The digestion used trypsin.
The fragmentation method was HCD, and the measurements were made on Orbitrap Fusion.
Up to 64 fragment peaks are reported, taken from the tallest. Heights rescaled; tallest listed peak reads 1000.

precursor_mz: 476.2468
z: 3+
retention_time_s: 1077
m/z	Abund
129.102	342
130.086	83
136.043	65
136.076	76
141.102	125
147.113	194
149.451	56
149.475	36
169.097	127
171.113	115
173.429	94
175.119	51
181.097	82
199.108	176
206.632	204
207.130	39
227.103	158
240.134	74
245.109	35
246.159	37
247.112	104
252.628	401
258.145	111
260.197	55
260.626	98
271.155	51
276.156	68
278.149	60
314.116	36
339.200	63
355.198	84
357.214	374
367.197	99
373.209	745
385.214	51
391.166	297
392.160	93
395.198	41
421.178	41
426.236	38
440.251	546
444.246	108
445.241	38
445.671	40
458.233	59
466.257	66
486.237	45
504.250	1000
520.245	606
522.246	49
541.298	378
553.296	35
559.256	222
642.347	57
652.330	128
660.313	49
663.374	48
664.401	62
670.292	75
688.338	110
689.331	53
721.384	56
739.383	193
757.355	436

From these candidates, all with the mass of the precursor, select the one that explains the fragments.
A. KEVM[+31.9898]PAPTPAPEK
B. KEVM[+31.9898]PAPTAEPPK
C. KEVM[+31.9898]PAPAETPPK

Option A: KEVM[+31.9898]PAPTPAPEK.

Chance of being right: 90%
Fragment matches: 147.113 (y1), 276.156 (y2), 373.209 (y3), 444.246 (y4), 541.298 (y5), 271.155 (y5(2+)), 642.347 (y6), 258.145 (b2), 357.214 (b3), 520.245 (b4), 260.626 (b4(2+)), 688.338 (b6), 129.102 (y1-H2O), 130.086 (y1-NH3), 355.198 (y3-H2O), 426.236 (y4-H2O), 721.384 (y7-H2O), 445.241 (y9-H2O(2+)), 240.134 (b2-H2O), 339.200 (b3-H2O), 367.197 (internal PAPT)